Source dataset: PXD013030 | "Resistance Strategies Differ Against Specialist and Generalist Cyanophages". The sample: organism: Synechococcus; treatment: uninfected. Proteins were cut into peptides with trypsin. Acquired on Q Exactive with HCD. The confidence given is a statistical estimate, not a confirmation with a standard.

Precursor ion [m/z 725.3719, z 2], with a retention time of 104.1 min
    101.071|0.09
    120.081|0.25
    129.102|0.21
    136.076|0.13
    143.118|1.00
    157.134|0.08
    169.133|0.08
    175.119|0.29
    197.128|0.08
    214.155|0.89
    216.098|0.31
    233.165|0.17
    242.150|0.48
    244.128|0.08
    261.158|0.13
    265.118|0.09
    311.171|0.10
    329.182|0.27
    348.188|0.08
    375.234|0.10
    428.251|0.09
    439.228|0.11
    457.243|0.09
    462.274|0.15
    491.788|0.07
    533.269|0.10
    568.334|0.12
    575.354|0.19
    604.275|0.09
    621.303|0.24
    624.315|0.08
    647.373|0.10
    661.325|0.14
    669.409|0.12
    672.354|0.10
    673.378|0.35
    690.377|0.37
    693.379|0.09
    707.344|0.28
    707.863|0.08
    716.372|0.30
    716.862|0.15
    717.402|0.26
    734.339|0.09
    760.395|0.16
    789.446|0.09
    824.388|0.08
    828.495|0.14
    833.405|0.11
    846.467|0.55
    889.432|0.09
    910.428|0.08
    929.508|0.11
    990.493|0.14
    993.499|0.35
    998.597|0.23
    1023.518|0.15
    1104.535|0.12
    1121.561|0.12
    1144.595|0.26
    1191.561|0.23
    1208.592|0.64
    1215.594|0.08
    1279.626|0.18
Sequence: (+57.02)-LASQM(+15.99)GVDLSTVR 0.85 / other 0.15
Modified residues: carbamidomethylation on the N-terminus and oxidation on M5
Precursor error: -0.1 ppm
Bond coverage: 10 of 12
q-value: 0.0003
Measured neutral mass: 1448.729 Da
Order not fixed by the main ion series: L9-S10, T11-V12
Assigned peaks: 101.071 is immonium Q; 143.118 is a1+; 175.119 is y1+; 214.155 is a2+; 216.098 is internal SQ; 242.150 is b2+; 311.171 is b3-H2O+; 329.182 is b3+; 375.234 is y3+; 439.228 is b4-H2O+; 457.243 is b4+; 575.354 is y5+; 604.275 is b5+; 690.377 is y6+; 716.372 is precursor-H2O++; 716.862 is precursor-NH3++; 789.446 is y7+; 846.467 is y8+; 929.508 is y9-CH4SO+; 993.499 is y9+; 1104.535 is y10-NH3+; 1121.561 is y10+; 1144.595 is y11-CH4SO+; 1191.561 is y11-NH3+; 1208.592 is y11+; 1279.626 is y12+